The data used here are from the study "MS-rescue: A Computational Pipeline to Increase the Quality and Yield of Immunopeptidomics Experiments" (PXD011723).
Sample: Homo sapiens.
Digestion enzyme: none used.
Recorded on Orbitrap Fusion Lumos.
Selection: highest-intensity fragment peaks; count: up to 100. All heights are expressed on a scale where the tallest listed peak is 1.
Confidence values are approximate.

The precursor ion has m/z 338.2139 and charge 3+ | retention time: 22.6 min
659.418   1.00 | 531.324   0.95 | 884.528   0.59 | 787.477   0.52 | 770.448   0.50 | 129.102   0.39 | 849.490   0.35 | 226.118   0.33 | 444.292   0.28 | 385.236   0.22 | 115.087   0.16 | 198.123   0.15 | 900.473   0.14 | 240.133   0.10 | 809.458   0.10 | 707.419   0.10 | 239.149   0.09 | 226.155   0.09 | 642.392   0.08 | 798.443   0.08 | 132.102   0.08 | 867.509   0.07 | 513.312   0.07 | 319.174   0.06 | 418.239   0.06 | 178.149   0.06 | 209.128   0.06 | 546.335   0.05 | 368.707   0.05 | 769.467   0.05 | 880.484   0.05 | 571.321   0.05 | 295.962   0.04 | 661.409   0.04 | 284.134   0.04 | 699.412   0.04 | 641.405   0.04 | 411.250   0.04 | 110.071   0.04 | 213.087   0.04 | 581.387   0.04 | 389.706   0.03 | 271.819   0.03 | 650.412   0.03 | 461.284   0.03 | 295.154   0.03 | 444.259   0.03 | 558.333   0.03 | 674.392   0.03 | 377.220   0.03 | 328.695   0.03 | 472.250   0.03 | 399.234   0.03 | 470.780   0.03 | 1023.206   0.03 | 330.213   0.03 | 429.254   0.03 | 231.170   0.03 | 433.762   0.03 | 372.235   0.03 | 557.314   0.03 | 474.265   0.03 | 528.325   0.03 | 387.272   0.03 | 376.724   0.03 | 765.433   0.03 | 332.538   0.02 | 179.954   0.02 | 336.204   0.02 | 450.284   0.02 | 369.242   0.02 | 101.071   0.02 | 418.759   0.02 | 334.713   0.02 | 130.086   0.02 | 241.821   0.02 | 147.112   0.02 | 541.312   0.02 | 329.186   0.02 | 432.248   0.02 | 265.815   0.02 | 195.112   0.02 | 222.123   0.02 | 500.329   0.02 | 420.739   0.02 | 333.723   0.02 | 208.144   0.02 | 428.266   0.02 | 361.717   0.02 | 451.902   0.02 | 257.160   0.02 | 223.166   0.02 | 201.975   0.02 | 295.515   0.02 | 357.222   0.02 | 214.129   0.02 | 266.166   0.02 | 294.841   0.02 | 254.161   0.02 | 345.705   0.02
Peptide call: KPQKSGRVL (0.99)
PTMs: none
Error: +0.9 ppm
Intensity explained: 62%
Bonds covered: 8 of 8
Source protein: T-cell surface glycoprotein CD5 (CD5, P06127)
Measured neutral mass: 1011.620 Da
Ion assignments: 132.102 = y1 | 231.170 = y2 | 387.272 = y3 | 444.292 = y4 | 531.324 = y5 | 266.166 = y5(2+) | 659.418 = y6 | 330.213 = y6(2+) | 787.477 = y7 | 884.528 = y8 | 295.515 = y8(3+) | 226.155 = b2 | 513.312 = y5-H2O | 257.160 = y5-H2O(2+) | 641.405 = y6-H2O | 642.392 = y6-NH3 | 769.467 = y7-H2O | 770.448 = y7-NH3 | 385.236 = y7-H2O(2+) | 867.509 = y8-NH3 | 433.762 = y8-H2O(2+) | 208.144 = b2-H2O | 209.128 = b2-NH3 | 336.204 = b3-H2O | 765.433 = b7-NH3 | 332.538 = p-NH3(3+) | 198.123 = internal-PQ-CO | 214.129 = internal-GR | 226.118 = internal-PQ | 429.254 = internal-KSGR | 101.071 = Q immonium